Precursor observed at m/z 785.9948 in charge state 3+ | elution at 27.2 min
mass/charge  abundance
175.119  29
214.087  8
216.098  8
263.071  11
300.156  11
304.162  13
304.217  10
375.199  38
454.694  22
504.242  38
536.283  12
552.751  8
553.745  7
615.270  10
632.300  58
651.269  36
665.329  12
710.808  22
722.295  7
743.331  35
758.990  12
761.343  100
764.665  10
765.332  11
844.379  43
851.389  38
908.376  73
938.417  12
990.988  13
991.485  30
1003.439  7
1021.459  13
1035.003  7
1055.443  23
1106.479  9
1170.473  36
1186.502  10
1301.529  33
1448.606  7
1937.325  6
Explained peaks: 175.119 = y1; 304.162 = y2; 375.199 = y3; 504.242 = y4; 632.300 = y5; 761.343 = y6; 908.376 = y7; 454.694 = y7^2+; 1055.443 = y8; 1170.473 = y9; 300.156 = b3; 536.283 = b5; 665.329 = b6; 851.389 = b8; 938.417 = b9; 1186.502 = b11; 1301.529 = b12; 651.269 = b12^2+; 1448.606 = b13; 615.270 = y5-NH3; 743.331 = y6-H2O; 844.379 = y7-CH4SO; 1106.479 = y9-CH4SO; 1021.459 = b10-H2O; 764.665 = precursor-CH4SO^3+; 263.071 = internal-M[Oxidation]D
Plausible peptides:
1. LGEVHEGESTM[Oxidation]DFM[Oxidation]EQEAER (prob. 0.99)
Elemental formula: C95H146N26O40S2
Explained intensity: 82%
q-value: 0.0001
Protein's organism: Synechocystis sp.
Residues whose order the peaks leave open: L1-E3, V4-H5, G7-E8, T10-M11

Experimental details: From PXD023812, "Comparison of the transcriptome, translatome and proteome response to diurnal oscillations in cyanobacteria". This sample is of Synechocystis sp. PCC 6803 substr. GT-I origin. The sample: strain: PCC 6803 substrain GT-I; material: cells; medium: BG-11; setting: turbidostat photobioreactor, artificial day-night light regime, 7% CO2. Digestion protease: trypsin. Spectra were recorded on Q Exactive HF using HCD fragmentation.